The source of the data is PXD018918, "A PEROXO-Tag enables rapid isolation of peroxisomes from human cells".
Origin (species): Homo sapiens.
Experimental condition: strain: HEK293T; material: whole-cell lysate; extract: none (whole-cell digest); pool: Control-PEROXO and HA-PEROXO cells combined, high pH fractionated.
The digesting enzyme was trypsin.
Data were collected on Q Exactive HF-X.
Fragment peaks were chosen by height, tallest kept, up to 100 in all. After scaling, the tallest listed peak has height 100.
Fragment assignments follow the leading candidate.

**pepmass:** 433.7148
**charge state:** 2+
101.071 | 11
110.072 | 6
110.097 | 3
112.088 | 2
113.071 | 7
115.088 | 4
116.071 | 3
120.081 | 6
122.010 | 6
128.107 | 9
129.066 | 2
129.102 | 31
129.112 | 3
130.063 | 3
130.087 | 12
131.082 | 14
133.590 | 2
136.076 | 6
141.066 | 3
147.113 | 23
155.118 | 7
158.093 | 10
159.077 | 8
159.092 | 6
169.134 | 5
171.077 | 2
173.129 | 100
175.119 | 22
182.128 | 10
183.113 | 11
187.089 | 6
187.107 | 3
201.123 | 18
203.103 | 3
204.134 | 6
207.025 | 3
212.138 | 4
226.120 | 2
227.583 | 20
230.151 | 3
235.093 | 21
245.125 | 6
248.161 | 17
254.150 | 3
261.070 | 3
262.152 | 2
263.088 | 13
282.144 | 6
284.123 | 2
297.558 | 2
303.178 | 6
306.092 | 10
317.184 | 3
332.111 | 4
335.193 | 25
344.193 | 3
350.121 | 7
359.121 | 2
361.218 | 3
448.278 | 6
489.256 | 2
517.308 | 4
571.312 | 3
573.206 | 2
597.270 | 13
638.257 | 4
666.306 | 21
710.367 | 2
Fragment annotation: 175.119 y1 +R; 262.152 y2 +S; 361.218 y3 +V; 517.308 y5 +GV; 666.306 y6 +C[Methylthio]; 201.123 b2 +TV; 350.121 b3 +C[Methylthio]; 158.093 y1-NH3; 245.125 y2-NH3; 344.193 y3-NH3; 183.113 b2-H2O; 332.111 b3-H2O; 173.129 a2; 306.092 VC[Methylthio]G internal; 112.088 imm R-NH3; 129.112 imm R
Plausible peptides:
#1 TVC[Methylthio]GVVSR 0.98
Molecular formula: C34H63N11O11S2 | Monoisotopic mass: 865.4150 Da | Precursor error: +0.1 ppm | Explained intensity: 38% | Cleavages seen: 5 of 7 | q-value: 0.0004 | Species: Homo sapiens | Stretches of unproven order: T1-V2, G4-V5